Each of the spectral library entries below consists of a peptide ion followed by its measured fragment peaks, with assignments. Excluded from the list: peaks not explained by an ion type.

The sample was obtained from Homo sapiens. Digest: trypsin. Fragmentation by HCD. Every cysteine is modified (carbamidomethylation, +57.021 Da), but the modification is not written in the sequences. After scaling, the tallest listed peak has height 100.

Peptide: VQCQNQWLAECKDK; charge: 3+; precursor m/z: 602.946
101.071 -> I=22 = immonium Q
129.102 -> I=100 = y1-H2O
130.086 -> I=20 = y1-NH3
133.043 -> I=33 = immonium C(cam)
147.113 -> I=24 = y1
159.092 -> I=88 = immonium W
200.140 -> I=11 = a2
211.108 -> I=30 = b2-NH3
228.135 -> I=42 = b2
262.140 -> I=21 = y2
361.118 -> I=11 = AEC internal
372.223 -> I=8 = y3-H2O
390.235 -> I=18 = y3
403.139 -> I=17 = CQN internal
531.200 -> I=16 = QCQN internal
550.267 -> I=42 = y4
679.309 -> I=31 = y5
750.347 -> I=79 = y6
758.322 -> I=9 = b6
863.431 -> I=47 = y7
1049.508 -> I=32 = y8
Confidence: 99%

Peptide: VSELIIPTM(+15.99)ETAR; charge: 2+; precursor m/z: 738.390
102.055 -> I=8 = immonium E
159.113 -> I=5 = a2
169.097 -> I=14 = b2-H2O
175.119 -> I=8 = y1
187.108 -> I=11 = b2
246.156 -> I=3 = y2
298.140 -> I=38 = b3-H2O
312.154 -> I=7 = SEL-H2O internal
316.150 -> I=29 = b3
330.166 -> I=36 = SEL internal
347.203 -> I=6 = y3
356.220 -> I=4 = ELI internal
401.240 -> I=8 = a4
411.225 -> I=6 = b4-H2O
429.235 -> I=29 = b4
443.249 -> I=15 = SELI internal
514.323 -> I=5 = a5
524.310 -> I=5 = b5-H2O
542.320 -> I=8 = b5
660.332 -> I=3 = y6-CH4SO
757.384 -> I=100 = y7-CH4SO
821.382 -> I=53 = y7
870.468 -> I=46 = y8-CH4SO
934.467 -> I=21 = y8
983.552 -> I=20 = y9-CH4SO
1047.551 -> I=9 = y9
1096.633 -> I=5 = y10-CH4SO
Confidence: 99%